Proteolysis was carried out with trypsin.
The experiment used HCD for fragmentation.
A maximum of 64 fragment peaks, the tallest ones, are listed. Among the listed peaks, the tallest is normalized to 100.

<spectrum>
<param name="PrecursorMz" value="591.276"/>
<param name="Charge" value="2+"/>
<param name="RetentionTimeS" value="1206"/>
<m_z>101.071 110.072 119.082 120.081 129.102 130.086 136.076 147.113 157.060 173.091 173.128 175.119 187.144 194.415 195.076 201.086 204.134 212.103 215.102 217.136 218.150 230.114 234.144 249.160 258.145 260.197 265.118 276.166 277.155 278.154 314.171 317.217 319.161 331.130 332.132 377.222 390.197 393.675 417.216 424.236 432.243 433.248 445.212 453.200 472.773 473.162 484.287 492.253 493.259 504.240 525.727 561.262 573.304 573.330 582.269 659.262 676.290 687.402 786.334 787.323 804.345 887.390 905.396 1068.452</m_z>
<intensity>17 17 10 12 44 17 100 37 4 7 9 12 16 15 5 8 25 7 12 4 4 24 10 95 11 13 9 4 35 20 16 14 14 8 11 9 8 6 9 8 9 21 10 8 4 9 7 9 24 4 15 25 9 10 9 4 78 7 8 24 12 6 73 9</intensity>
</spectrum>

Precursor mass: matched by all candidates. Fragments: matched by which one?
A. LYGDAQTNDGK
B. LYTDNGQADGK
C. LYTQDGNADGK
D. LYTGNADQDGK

Answer: C, LYTQDGNADGK.

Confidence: 0.99
Fragment ions: 136.076: immonium Y, 249.160: a2+, 676.290: y7+, 905.396: y9+, 129.102: y1-H2O+, 147.113: y1+, 277.155: b2+, 561.262: y6+, 204.134: y2+, 230.114: internal-TQ, 787.323: y8-NH3+, 101.071: immonium Q, 130.086: y1-NH3+, 525.727: y10-H2O++, 319.161: y3+, 804.345: y8+, 265.118: internal-YT, 1068.452: y10+, 582.269: prec-H2O++, 453.200: y9++, 786.334: y8-H2O+, 390.197: y4+, 212.103: internal-TQ-H2O, 887.390: y9-H2O+, 393.675: y8-H2O++, 504.240: y5+, 659.262: y7-NH3+